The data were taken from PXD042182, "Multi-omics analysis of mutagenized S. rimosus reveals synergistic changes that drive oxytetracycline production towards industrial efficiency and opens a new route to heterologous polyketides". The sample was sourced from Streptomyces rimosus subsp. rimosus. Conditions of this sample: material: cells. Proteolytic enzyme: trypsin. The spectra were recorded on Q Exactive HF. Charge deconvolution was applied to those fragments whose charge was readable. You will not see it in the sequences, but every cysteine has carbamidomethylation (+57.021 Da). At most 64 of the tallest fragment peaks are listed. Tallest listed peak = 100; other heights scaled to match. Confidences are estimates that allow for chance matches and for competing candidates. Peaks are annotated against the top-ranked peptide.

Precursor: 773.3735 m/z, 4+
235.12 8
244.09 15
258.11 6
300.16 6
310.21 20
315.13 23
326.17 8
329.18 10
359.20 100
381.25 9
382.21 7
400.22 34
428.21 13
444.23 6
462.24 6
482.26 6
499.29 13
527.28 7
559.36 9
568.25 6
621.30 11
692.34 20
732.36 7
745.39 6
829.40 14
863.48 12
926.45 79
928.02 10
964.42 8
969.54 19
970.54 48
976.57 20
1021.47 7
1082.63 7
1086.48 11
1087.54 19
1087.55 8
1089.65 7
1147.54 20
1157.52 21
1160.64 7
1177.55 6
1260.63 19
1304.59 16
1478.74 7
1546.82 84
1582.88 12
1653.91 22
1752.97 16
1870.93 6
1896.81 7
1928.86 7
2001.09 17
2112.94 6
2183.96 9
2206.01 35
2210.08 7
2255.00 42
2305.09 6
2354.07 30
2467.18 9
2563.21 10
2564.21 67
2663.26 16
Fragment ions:
int. PH	235.12
int. GEG	244.09
b3	258.11
int. EGI	300.16
int. IVP	310.21
b4	315.13
y3	359.20
int. PLVA	381.25
a5	400.22
b5	428.21
a6	499.29
b6	527.28
int. PHAFD	568.25
y5	621.30
y6	692.34
y7	829.40
y8	926.45
y16²⁺	964.42
y9	1086.48
y10	1157.52
y11	1304.59
y18	2112.94
y19	2183.96
y20	2255.00
y21	2354.07
y22	2467.18
y23	2564.21
y24	2663.26
Match: AGEGIVPLVAAANHDEELFACPHAFDPSR - 99%
Mods: only the fixed ones
Formula: C136H204N38O43S
Calculated mass: 3089.4665 Da
Bonds covered: 18 of 28
Source protein: Pentalenic acid synthase (SRIMR7_01710, A0ABY3YSC3)
Organism: Streptomyces rimosus
Residues whose order the peaks leave open: A1-E3, A12-N13, H14-L18, F25-D26, P27-R29